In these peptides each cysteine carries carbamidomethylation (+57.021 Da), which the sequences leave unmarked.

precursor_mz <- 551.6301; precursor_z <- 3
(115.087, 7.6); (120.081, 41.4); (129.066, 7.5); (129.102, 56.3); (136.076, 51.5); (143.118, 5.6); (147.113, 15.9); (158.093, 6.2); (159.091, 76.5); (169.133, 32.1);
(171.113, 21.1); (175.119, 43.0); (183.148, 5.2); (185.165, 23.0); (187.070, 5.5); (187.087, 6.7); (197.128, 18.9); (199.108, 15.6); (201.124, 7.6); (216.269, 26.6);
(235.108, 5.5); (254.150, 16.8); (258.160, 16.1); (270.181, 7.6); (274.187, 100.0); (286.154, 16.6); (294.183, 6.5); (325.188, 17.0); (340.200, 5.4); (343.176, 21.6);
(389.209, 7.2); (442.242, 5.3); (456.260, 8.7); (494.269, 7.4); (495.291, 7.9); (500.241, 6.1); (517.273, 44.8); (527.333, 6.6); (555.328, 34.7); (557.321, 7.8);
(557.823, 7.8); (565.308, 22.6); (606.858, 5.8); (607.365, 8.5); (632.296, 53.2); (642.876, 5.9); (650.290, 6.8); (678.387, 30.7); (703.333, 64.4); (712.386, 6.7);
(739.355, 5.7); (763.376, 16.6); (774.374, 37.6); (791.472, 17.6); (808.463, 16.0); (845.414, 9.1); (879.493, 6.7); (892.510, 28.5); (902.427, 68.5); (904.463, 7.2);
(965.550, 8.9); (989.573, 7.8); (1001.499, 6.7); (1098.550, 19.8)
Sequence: LGVWVPVGAAADQDVR - 0.99
Share of listed intensity explained: 62%
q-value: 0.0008
Measured neutral mass: 1651.868 Da
Termini: one end was not made by the enzyme
Order not shown by the fragments: L1-G2
Explained peaks:
129.066: int GA
143.118: a2
158.093: y1-NH3
159.091: W immonium
169.133: int VP-CO
171.113: b2
175.119: y1
187.070: int AD
197.128: int VP
254.150: int PVG
258.160: int VW-CO
270.181: b3
274.187: y2
286.154: int VW
325.188: int PVGA
343.176: int GVW
389.209: y3
442.242: int GVWV
456.260: b4
500.241: y4-NH3
517.273: y4
527.333: a5
555.328: b5
632.296: y5
703.333: y6
774.374: y7
808.463: b8
845.414: y8
902.427: y9
1001.499: y10
1098.550: y11

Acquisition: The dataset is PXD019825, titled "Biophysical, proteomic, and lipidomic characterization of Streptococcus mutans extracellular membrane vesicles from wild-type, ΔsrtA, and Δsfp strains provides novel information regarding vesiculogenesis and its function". Species: Streptococcus mutans serotype C. Sample details: material: cytoplasmic membrane; medium: Terleckyj defined medium; genotype: srtA deletion. Digestion enzyme: trypsin. The peptides were measured on Q Exactive HF.